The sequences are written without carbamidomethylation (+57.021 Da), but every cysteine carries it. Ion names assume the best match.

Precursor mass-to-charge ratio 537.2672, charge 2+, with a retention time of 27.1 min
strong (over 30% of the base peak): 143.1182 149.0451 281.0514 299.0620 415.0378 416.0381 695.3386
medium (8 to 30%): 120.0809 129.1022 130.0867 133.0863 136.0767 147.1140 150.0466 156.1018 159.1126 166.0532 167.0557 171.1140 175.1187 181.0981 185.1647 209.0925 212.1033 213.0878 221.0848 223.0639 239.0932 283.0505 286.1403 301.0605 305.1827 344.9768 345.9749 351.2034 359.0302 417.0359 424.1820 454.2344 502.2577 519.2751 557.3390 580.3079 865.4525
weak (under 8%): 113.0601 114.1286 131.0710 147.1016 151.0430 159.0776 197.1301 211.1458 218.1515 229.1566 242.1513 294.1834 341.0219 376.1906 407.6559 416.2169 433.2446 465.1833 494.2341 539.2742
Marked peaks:
y1 147.11
y2 218.15
y3 305.18
y4 433.24
y5 580.31
y6 695.34
y8 865.45
b2 209.09
b5 494.23
y1-H2O 129.10
y1-NH3 130.09
y4-NH3 416.22
a2 181.10
immonium F 120.08
First choice: [Gln->pyro-Glu]-QPGLDFQSAK - 0.99
Calculated mass: 1072.5189 Da | Precursor mass error: +0.9 ppm | Explained intensity: 21% | Protein match: Protein translocase subunit SecY (secY, P0AGA4) | Position in protein: 4-13 | Order not fixed by the main ion series: Q1-P2, G3-L4

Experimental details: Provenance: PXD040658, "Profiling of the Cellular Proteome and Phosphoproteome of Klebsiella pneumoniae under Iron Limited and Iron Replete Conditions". The sample was obtained from Escherichia coli. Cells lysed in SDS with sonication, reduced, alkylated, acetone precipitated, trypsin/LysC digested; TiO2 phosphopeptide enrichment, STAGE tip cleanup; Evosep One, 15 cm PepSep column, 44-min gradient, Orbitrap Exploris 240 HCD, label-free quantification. Sample conditions: strain: ATCC 700721; material: cells; treatment: iron replete (10 µM FeSO4); medium: M9 minimal medium; extract: phosphopeptide enrichment (TiO2). Digest: trypsin. Instrument: Orbitrap Exploris 240, HCD.